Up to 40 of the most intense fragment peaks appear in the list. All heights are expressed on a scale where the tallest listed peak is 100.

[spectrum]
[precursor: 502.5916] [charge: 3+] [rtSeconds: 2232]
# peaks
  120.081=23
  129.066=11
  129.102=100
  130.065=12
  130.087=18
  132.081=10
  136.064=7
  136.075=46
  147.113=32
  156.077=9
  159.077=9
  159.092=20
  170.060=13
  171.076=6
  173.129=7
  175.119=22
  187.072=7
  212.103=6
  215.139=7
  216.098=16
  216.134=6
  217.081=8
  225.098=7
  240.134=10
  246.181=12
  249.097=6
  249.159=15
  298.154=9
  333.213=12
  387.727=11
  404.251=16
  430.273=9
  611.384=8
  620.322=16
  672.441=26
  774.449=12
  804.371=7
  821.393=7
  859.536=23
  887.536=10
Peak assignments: 147.11 [y1] | 246.18 [y2] | 333.21 [y3] | 404.25 [y4] | 620.32 [y6] | 821.39 [y8] | 129.10 [y1-18] | 130.09 [y1-17] | 804.37 [y8-17] | 298.15 [b2-17] | 159.09 [imm(W)]
Call: WKGELASNSEASVK
Probability: 0.90
Modifications: none
Precursor mass error: +0.5 ppm
Intensity explained: 41%

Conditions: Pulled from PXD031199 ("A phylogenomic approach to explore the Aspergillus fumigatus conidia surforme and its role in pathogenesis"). Conditions of this sample: material: conidial surface peptides (trypsin shaving); medium: potato dextrose agar. Digestion protease: trypsin. Note that the instrument was Q Exactive HF.